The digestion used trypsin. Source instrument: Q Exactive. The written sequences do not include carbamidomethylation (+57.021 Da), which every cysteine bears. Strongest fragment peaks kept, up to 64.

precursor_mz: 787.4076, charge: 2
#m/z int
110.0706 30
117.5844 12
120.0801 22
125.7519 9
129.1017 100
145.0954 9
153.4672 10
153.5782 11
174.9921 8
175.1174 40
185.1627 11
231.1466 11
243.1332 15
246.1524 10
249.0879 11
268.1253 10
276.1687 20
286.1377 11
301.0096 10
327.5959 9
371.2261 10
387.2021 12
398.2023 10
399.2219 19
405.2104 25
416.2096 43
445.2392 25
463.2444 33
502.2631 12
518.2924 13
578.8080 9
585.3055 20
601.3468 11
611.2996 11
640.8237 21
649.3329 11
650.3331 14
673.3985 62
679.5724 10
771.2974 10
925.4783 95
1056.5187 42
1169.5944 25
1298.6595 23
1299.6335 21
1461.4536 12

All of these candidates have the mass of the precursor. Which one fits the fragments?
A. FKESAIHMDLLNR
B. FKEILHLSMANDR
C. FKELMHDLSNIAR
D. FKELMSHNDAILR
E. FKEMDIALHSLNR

Best fit: C
Matched b and y ions stand at 6 for A, 8 for B, 13 for C, 11 for D and 6 for E.

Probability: 0.99
Peak assignments: 175.12: y1, 246.15: y2, 673.40: y6, 925.48: y8, 463.24: y8++, 1056.52: y9, 1169.59: y10, 585.31: y10++, 1298.66: y11, 276.17: b2, 405.21: b3, 518.29: b4, 649.33: b5, 640.82: y11-H2O++, 387.20: b3-H2O, 243.13: internal-EL, 371.23: internal-KEL, 502.26: internal-KELM, 110.07: immonium H, 120.08: immonium F